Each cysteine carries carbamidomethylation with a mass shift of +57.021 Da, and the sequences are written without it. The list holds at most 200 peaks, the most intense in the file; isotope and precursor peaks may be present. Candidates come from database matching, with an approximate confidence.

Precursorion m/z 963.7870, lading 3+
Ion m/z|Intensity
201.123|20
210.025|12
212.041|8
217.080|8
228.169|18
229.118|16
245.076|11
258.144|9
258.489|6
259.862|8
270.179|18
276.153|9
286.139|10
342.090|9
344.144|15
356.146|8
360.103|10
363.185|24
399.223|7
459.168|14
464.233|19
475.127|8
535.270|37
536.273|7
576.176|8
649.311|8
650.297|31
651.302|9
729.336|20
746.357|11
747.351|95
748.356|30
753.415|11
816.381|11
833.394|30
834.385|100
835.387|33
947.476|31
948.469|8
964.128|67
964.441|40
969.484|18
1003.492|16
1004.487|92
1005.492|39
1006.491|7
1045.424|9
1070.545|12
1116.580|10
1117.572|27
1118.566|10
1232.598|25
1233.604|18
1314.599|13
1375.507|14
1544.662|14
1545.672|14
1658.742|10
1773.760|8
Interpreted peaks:
276.153,y2 +EK
363.185,y3 +S
464.233,y4 +T
535.270,y5 +A
650.297,y6 +N(+0.98)
747.351,y7 +P
834.385,y8 +S
947.476,y9 +I
1004.487,y10 +G
1117.572,y11 +L
1232.598,y12 +D
270.179,b3 +GIV
753.415,b7
969.484,b9 +SE
1070.545,b10 +T
1314.599,b12 +DE
1544.662,b14 +DD
258.144,y2-H2O
729.336,y7-H2O
816.381,y8-H2O
201.123,int(IS)
217.080,int(ES)
228.169,int(VK)
229.118,int(DL)
245.076,int(DE)
286.139,int(DLG)
342.090,int(DED-H2O)
344.144,int(DDL)
356.146,int(PEE)
360.103,int(DED)
399.223,int(LDLG)
459.168,int(DDLD)
475.127,int(DEDD)
536.273,y5 isotope
651.302,y6 isotope
748.356,y7 isotope
835.387,y8 isotope
1005.492,y10 isotope
1006.491,y10 2nd isotope
1118.566,y11 isotope
1233.604,y12 isotope
1545.672,b14 isotope
First choice: GIVKPEESETDEDDLDLGISPN(+0.98)ATSEK
Confidence in the match: 98%
Elemental formula: C120H193N29O53
Share of listed intensity explained: 78%

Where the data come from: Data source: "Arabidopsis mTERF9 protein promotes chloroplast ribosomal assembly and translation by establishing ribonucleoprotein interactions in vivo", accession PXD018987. Derived from Arabidopsis thaliana. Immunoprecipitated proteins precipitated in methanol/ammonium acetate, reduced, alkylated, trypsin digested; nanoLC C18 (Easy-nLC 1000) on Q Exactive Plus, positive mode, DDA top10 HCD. Peptides were generated by digestion with trypsin.